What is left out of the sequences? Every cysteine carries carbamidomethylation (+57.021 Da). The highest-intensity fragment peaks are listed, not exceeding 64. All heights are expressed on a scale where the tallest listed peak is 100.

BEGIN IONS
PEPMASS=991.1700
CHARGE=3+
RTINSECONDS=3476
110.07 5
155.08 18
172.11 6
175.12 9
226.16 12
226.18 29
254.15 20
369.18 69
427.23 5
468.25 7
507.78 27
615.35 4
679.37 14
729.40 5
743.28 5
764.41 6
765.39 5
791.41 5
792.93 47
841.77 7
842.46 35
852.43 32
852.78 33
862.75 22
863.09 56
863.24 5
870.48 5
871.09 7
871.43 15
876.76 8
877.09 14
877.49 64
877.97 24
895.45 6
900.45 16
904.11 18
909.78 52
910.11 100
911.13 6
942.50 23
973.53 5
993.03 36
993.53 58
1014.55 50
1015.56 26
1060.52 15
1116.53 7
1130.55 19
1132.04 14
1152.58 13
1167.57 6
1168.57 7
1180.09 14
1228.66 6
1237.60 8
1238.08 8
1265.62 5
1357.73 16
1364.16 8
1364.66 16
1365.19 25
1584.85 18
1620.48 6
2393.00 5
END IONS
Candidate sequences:
1. KCAPGVDVCTEAVGAVETIHGQFSLAVR (confidence 0.90)
Calculated mass: 2970.4692 Da | Explained intensity: 45% | Bonds covered: 12 of 27 | Source protein: Ly6/PLAUR domain-containing protein 3 (LYPD3, O95274) | Measured neutral mass: 2970.488 Da
Assigned peaks: y1 = 175.12 | y8 = 877.49 | y9 = 1014.55 | y9^2+ = 507.78 | y11 = 1228.66 | y12 = 1357.73 | y12^2+ = 679.37 | y14^2+ = 764.41 | y15 = 1584.85 | y15^2+ = 792.93 | y16^2+ = 842.46 | y17^2+ = 877.97 | y18^2+ = 942.50 | y19^2+ = 993.03 | y22^2+ = 1180.09 | b22-17^2+ = 1132.04 | int. PGV = 254.15 | int. PGVD = 369.18 | int. PGVDV = 468.25 | immonium H = 110.07 | y19^2+ isotope = 993.53

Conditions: The analysed material came from Homo sapiens. For these spectra the fragmentation method was HCD.